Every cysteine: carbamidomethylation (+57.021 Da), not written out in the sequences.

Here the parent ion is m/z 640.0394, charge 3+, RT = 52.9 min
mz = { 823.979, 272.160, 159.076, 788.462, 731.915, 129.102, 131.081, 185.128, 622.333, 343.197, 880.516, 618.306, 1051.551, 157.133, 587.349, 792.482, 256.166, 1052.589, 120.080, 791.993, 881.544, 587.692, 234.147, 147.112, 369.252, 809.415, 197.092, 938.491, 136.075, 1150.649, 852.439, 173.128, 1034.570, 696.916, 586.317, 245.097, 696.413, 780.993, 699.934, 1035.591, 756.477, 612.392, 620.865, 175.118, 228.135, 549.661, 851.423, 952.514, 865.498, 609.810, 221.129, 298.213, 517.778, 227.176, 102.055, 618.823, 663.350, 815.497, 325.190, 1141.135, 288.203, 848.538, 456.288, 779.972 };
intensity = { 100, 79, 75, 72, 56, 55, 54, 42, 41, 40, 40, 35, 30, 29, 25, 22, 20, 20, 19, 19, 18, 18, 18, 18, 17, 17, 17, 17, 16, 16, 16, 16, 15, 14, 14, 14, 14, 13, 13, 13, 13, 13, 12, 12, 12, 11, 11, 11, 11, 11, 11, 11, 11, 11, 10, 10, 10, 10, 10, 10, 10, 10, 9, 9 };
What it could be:
1. SALALAIKVLNKTM(ox)DVSK	strong, 90%
Theoretical neutral mass: 1917.0969 Da
Error: -0.3 ppm
Backbone bonds with an ion: 8 of 17
Protein match: Proteasome subunit alpha type-4 (PSMA4, P25789)
Measured neutral mass: 1917.096 Da
Explained peaks: y1 (147.112); y2 (234.147); y9 (1051.551); y12^2+ (696.413); y13^2+ (731.915); y14^2+ (788.462); y15^2+ (823.979); y16^2+ (880.516); y16^3+ (587.349); b2 (159.076); b3 (272.160); b4 (343.197); b5 (456.288); y1-H2O (129.102); b4-H2O (325.190); a2 (131.081); int. AL-CO (157.133); int. AL (185.128); int. LN (228.135); int. ALA (256.166); int. LAL (298.213); int. ALAL (369.252); y12^2+ isotope (696.916)

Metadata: Sample origin: Homo sapiens. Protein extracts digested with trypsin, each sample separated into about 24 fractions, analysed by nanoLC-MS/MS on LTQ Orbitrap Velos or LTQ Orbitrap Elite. Proteolysis: trypsin. Fragmentation technique: HCD.